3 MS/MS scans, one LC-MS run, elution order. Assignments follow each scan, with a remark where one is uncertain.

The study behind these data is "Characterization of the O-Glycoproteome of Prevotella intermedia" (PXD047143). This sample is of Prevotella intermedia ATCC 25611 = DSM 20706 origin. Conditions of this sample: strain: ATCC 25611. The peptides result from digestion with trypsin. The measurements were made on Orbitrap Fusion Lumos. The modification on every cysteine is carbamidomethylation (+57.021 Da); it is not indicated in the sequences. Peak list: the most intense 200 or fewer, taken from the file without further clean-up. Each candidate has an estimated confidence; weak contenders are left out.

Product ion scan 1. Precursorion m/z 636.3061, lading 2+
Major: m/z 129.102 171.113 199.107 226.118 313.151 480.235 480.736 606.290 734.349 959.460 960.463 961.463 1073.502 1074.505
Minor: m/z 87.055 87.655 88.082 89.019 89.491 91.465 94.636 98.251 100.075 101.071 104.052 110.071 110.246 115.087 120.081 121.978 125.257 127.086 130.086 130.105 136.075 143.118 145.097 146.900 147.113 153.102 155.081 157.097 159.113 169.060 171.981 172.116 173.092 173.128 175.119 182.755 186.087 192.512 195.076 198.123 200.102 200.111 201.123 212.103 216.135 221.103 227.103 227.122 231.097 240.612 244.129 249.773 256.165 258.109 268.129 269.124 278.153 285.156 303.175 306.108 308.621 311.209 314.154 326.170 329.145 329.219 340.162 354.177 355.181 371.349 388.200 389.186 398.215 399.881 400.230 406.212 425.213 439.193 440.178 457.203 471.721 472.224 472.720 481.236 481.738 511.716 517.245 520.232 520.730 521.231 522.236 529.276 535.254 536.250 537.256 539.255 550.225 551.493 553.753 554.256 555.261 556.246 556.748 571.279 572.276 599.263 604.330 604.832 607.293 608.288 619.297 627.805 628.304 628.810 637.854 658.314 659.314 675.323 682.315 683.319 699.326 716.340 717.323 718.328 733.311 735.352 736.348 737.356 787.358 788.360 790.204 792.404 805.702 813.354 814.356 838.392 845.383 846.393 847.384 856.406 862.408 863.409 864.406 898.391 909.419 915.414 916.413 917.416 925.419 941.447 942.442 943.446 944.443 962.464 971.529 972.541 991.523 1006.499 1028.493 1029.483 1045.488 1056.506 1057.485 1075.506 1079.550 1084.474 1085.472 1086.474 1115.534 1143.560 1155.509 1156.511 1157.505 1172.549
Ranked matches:
1) [Delta:H(2)C(2)]-TANPQQAEQMK | 85%
Matched intensity: 66% | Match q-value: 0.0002 | Neutral mass: 1270.598 Da | Order not fixed by the main ion series: T1-A2
Explained peaks:
| m/z | ion |
|---|---|
| 147.113 | y1 |
| 278.153 | y2 |
| 406.212 | y3 |
| 535.254 | y4 |
| 606.290 | y5 |
| 734.349 | y6 |
| 862.408 | y7 |
| 959.460 | y8 |
| 480.235 | y8^2+ |
| 1073.502 | y9 |
| 199.107 | b2 |
| 313.151 | b3 |
| 737.356 | b7 |
| 129.102 | y1-H2O |
| 130.086 | y1-NH3 |
| 388.200 | y3-H2O |
| 389.186 | y3-NH3 |
| 517.245 | y4-H2O |
| 716.340 | y6-H2O |
| 717.323 | y6-NH3 |
| 845.383 | y7-NH3 |
| 941.447 | y8-H2O |
| 942.442 | y8-NH3 |
| 471.721 | y8-NH3^2+ |
| 521.231 | b5-NH3 |
| 100.075 | a1 |
| 171.113 | a2 |
| 285.156 | a3 |
| 186.087 | int. AN |
| 198.123 | int. PQ-CO |
| 200.102 | int. QA |
| 212.103 | int. NP |
| 226.118 | int. PQ |
| 258.109 | int. EQ |
| 329.145 | int. QAE |
| 340.162 | int. NPQ |
| 354.177 | int. PQQ |
| 425.213 | int. PQQA |
| 457.203 | int. QQAE |
| 554.256 | int. PQQAE |
| 682.315 | int. PQQAEQ |
| 87.055 | Imm-N |
| 101.071 | Imm-Q |
| 104.052 | Imm-M |
| 130.105 | y1-H2O isotope |
| 172.116 | a2 isotope |
| 200.111 | b2 isotope |
| 227.122 | int. PQ isotope |
| 314.154 | b3 isotope |
| 355.181 | int. PQQ isotope |
| 472.224 | y8-NH3^2+ isotope |
| 480.736 | y8^2+ isotope |
| 481.236 | y8^2+ 2nd isotope |
| 481.738 | y8^2+ 3rd isotope |
| 522.236 | b5-NH3 isotope |
| 555.261 | int. PQQAE isotope |
| 607.293 | y5 isotope |
| 683.319 | int. PQQAEQ isotope |
| 718.328 | y6-NH3 isotope |
| 735.352 | y6 isotope |
| 736.348 | y6 2nd isotope |
| 863.409 | y7 isotope |
| 864.406 | y7 2nd isotope |
| 943.446 | y8-NH3 isotope |
| 944.443 | y8-NH3 2nd isotope |
| 960.463 | y8 isotope |
| 961.463 | y8 2nd isotope |
| 962.464 | y8 3rd isotope |
| 1074.505 | y9 isotope |
| 1075.506 | y9 2nd isotope |

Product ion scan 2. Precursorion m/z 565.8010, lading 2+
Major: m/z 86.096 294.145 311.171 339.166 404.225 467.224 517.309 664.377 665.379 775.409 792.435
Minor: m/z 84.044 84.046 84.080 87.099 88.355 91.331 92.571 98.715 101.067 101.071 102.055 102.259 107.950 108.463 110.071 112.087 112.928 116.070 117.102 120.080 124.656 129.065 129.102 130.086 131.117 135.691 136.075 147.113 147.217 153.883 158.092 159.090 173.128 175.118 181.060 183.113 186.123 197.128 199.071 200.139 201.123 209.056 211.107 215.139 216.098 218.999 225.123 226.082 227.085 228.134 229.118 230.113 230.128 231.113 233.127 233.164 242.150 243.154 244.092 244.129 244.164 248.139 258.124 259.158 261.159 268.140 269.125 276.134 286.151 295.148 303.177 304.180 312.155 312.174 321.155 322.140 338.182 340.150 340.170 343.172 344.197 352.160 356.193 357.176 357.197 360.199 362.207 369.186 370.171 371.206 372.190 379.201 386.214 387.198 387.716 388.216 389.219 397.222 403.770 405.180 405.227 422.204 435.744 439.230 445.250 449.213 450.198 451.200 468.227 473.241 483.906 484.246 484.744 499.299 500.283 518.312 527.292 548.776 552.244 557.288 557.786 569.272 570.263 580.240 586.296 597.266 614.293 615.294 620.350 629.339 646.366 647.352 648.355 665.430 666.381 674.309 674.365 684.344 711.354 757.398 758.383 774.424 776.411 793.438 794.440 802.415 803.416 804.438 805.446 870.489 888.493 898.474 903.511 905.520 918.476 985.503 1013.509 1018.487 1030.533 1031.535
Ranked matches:
1) [Glu->pyro-Glu]-ENIQFITQR | 75%
Neutral mass: 1129.587 Da
Explained peaks:
| m/z | ion |
|---|---|
| 175.118 | y1 |
| 303.177 | y2 |
| 404.225 | y3 |
| 517.309 | y4 |
| 259.158 | y4^2+ |
| 664.377 | y5 |
| 792.435 | y6 |
| 905.520 | y7 |
| 226.082 | b2 |
| 339.166 | b3 |
| 467.224 | b4 |
| 614.293 | b5 |
| 158.092 | y1-NH3 |
| 286.151 | y2-NH3 |
| 386.214 | y3-H2O |
| 387.198 | y3-NH3 |
| 499.299 | y4-H2O |
| 500.283 | y4-NH3 |
| 646.366 | y5-H2O |
| 647.352 | y5-NH3 |
| 774.424 | y6-H2O |
| 775.409 | y6-NH3 |
| 387.716 | y6-H2O^2+ |
| 888.493 | y7-NH3 |
| 209.056 | b2-NH3 |
| 321.155 | b3-H2O |
| 322.140 | b3-NH3 |
| 449.213 | b4-H2O |
| 450.198 | b4-NH3 |
| 597.266 | b5-NH3 |
| 84.044 | a1 |
| 311.171 | a3 |
| 439.230 | a4 |
| 586.296 | a5 |
| 557.288 | prec-NH3^2+ |
| 197.128 | int. IT-H2O |
| 200.139 | int. NI-CO |
| 215.139 | int. IT |
| 228.134 | int. NI |
| 230.113 | int. TQ |
| 233.164 | int. FI-CO |
| 242.150 | int. IQ |
| 248.139 | int. QF-CO |
| 261.159 | int. FI |
| 276.134 | int. QF |
| 344.197 | int. FIT-H2O |
| 356.193 | int. NIQ |
| 362.207 | int. FIT |
| 389.219 | int. IQF |
| 86.096 | Imm-L/I |
| 101.071 | Imm-Q |
| 102.055 | Imm-E |
| 112.087 | Imm-R-NH3 |
| 120.080 | Imm-F |
| 87.099 | Imm-L/I isotope |
| 227.085 | b2 isotope |
| 243.154 | int. IQ isotope |
| 304.180 | y2 isotope |
| 312.174 | a3 isotope |
| 340.170 | b3 isotope |
| 357.197 | int. NIQ isotope |
| 388.216 | y6-H2O^2+ isotope |
| 405.227 | y3 isotope |
| 451.200 | b4-NH3 isotope |
| 468.227 | b4 isotope |
| 518.312 | y4 isotope |
| 557.786 | prec-NH3^2+ isotope |
| 615.294 | b5 isotope |
| 648.355 | y5-NH3 isotope |
| 665.379 | y5 isotope |
| 666.381 | y5 2nd isotope |
| 776.411 | y6-NH3 isotope |
| 793.438 | y6 isotope |
| 794.440 | y6 2nd isotope |

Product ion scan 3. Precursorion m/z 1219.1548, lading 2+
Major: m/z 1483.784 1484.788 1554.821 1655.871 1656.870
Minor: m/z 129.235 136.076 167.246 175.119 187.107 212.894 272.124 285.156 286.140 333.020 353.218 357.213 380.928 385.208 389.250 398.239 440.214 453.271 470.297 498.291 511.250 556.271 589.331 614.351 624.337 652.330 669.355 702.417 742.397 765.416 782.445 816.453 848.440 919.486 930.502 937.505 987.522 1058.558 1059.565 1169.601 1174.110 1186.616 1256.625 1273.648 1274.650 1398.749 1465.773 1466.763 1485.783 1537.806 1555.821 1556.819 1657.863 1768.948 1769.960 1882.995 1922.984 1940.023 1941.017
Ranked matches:
1) LGDVLGNITAPLSQAGNNIGE[Methyl]TIR | 85%
Formula: C104H177N31O36 | Matched intensity: 91% | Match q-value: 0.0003 | Neutral mass: 2436.295 Da | Order not fixed by the main ion series: L1-D3, P11-L12, G20-E21, T22-I23
Explained peaks:
| m/z | ion |
|---|---|
| 175.119 | y1 |
| 389.250 | y3 |
| 589.331 | y5 |
| 702.417 | y6 |
| 816.453 | y7 |
| 930.502 | y8 |
| 987.522 | y9 |
| 1058.558 | y10 |
| 1186.616 | y11 |
| 1273.648 | y12 |
| 1483.784 | y14 |
| 742.397 | y14^2+ |
| 1554.821 | y15 |
| 1655.871 | y16 |
| 1768.948 | y17 |
| 1882.995 | y18 |
| 1940.023 | y19 |
| 286.140 | b3 |
| 385.208 | b4 |
| 498.291 | b5 |
| 669.355 | b7 |
| 782.445 | b8 |
| 1256.625 | y12-NH3 |
| 1465.773 | y14-H2O |
| 1466.763 | y14-NH3 |
| 1537.806 | y15-NH3 |
| 1922.984 | y19-NH3 |
| 652.330 | b7-NH3 |
| 765.416 | b8-NH3 |
| 937.505 | b10-NH3 |
| 357.213 | a4 |
| 470.297 | a5 |
| 272.124 | int. GDV |
| 285.156 | int. LGN |
| 398.239 | int. LGNI |
| 1059.565 | y10 isotope |
| 1274.650 | y12 isotope |
| 1484.788 | y14 isotope |
| 1485.783 | y14 2nd isotope |
| 1555.821 | y15 isotope |
| 1556.819 | y15 2nd isotope |
| 1656.870 | y16 isotope |
| 1657.863 | y16 2nd isotope |
| 1769.960 | y17 isotope |
| 1941.017 | y19 isotope |